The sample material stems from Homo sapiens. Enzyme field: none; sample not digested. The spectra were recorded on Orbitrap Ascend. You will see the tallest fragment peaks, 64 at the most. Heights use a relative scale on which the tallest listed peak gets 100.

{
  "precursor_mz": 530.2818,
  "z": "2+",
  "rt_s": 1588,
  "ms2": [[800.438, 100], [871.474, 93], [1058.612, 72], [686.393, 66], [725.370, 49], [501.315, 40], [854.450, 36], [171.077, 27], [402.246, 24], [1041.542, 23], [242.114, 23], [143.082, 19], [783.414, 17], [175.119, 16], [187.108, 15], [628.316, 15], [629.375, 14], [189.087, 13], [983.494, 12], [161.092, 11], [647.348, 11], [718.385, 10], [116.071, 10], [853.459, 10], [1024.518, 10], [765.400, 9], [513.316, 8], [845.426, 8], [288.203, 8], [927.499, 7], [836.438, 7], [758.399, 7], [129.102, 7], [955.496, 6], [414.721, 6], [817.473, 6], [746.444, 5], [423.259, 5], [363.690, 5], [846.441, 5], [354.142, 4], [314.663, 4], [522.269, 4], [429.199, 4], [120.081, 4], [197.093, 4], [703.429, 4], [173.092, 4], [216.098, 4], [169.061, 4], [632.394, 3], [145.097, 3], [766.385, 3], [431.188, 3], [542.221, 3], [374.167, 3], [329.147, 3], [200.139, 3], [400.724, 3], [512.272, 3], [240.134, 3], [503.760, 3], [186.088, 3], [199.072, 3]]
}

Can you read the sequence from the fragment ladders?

The precursor, m/z 530.2818 with charge state 2+, has neutral mass 1058.549 Da.

Here is the y series, read from the C-terminus and starting from water plus a proton (19.018):
y1 175.119: +156.101 = R
y2 288.203: +113.084 = L/I
y3 402.246: +114.043 = N
y4 501.315: +99.069 = V
y5 629.375: +128.060 = Q
y6 686.393: +57.018 = G
y7 800.438: +114.045 = N
y8 871.474: +71.036 = A
Delta mass, final y ion to intact peptide (MH+): 188.08 = a gap that fits S + T (order open)

Here is the b series, read from the N-terminus and starting from a proton (1.007):
b2 189.087: +188.080 = a gap that fits G + M, or S + T (order open)
b4 374.167: +185.080 = a gap that fits A + N, or G + Q (order open)
b5 431.188: +57.021 = G

That gives [gap 188.080]ANGQVNLR; these steps do not settle the rest. I and L are not distinguished.

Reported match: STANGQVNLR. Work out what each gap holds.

ST accounts for the 188.080 gap (calc. 188.080).
Total: 1058.547 Da calculated, 1058.549 Da from the precursor.

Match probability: 99%
Annotation: 145.097 -> int TA-CO | 161.092 -> a2 | 171.077 -> b2-H2O | 173.092 -> int TA | 175.119 -> y1 | 186.088 -> int AN | 189.087 -> b2 | 242.114 -> b3-H2O | 288.203 -> y2 | 374.167 -> b4 | 400.724 -> y7++ | 402.246 -> y3 | 431.188 -> b5 | 501.315 -> y4 | 542.221 -> b6-NH3 | 629.375 -> y5 | 686.393 -> y6 | 783.414 -> y7-NH3 | 800.438 -> y7 | 854.450 -> y8-NH3 | 871.474 -> y8 | 955.496 -> y9-NH3